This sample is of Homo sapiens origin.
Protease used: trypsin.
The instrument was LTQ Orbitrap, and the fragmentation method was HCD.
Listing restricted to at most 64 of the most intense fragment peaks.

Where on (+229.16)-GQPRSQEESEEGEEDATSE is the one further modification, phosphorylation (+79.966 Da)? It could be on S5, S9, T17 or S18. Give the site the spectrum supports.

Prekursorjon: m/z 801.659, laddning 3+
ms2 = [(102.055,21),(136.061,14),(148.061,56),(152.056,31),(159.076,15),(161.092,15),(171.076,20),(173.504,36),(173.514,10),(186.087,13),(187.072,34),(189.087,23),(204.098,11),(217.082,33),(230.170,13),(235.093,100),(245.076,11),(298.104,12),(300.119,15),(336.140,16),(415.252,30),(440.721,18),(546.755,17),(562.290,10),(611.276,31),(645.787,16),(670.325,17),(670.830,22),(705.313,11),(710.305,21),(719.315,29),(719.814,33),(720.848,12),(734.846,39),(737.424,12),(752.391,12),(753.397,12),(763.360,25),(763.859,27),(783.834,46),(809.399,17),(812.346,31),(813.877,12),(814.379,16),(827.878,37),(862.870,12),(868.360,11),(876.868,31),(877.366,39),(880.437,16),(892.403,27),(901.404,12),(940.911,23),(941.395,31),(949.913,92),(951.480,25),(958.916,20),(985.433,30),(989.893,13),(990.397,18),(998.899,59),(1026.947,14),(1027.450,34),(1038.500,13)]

It is S5, and not S9, that fits b7²⁺ at 546.755 and b8²⁺ at 611.276. The ions b11²⁺ at 783.834, b13²⁺ at 876.868 and b15²⁺ at 998.899 fit S5 and not T17. Compatible with y2 at 235.093, b11²⁺ at 783.834 and b15²⁺ at 998.899: S5. Not compatible: S18. (+229.16)-GQPRS(+79.97)QEESEEGEEDATSE, with S5 as the site.

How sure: 99%
Explained peaks: 102.06 (E immonium), 148.06 (y1), 159.08 (EG-CO internal), 161.09 (TS-CO internal), 171.08 (TS-H2O internal), 187.07 (EG internal), 189.09 (TS internal), 217.08 (y2-H2O), 230.17 (intact tag), 235.09 (y2), 245.08 (ED internal), 336.14 (y3), 415.25 (b2), 546.76 (b7²⁺), 562.29 (b8-H3PO4²⁺), 611.28 (b8²⁺), 645.79 (b9-H2O²⁺), 670.33 (b10-H3PO4²⁺), 670.83 (b10-H3PO4²⁺ M+1), 710.31 (b10-H2O²⁺), 719.32 (b10²⁺), 719.81 (b10²⁺ M+1), 734.85 (b11-H3PO4²⁺), 737.42 (b5-H3PO4), 763.36 (b12-H3PO4²⁺), 763.86 (b12-H3PO4²⁺ M+1), 783.83 (b11²⁺), 812.35 (b12²⁺), 827.88 (b13-H3PO4²⁺), 868.36 (b13-NH3²⁺), 876.87 (b13²⁺), 877.37 (b13²⁺ M+1), 892.40 (b14-H3PO4²⁺), 941.40 (b14²⁺), 949.91 (b15-H3PO4²⁺), 985.43 (b16-H3PO4²⁺), 989.89 (b15-H2O²⁺), 990.40 (b15-NH3²⁺), 998.90 (b15²⁺)